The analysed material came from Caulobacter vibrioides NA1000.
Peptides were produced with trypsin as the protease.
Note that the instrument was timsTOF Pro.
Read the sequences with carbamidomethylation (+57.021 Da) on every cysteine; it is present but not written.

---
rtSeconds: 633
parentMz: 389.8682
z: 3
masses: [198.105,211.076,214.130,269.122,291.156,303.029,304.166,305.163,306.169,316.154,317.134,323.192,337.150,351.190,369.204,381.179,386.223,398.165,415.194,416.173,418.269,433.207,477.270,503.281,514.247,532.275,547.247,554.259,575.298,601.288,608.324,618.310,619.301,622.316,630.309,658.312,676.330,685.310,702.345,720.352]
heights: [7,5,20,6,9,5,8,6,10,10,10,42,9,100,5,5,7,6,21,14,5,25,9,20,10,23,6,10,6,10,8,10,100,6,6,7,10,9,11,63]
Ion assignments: b2 214.13, y2 304.17, SVE internal 316.15, a3 323.19, b3 351.19, y3-H2O 415.19, y3-NH3 416.17, y3 433.21, y4 532.28, y5-H2O 601.29, b6-H2O 618.31, y5 619.30, y6-H2O 702.35, y6 720.35
Candidates, best first:
* GRHPTSVEER - high
Molecular formula: C47H78N18O17; Theoretical neutral mass: 1166.5792 Da; Explained intensity: 69%; Cleavages seen: 7 of 9; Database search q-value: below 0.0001; Protein: Ferritin-like domain protein (CCNA_01806, A0A0H3CAC8); Protein's organism: Caulobacter vibrioides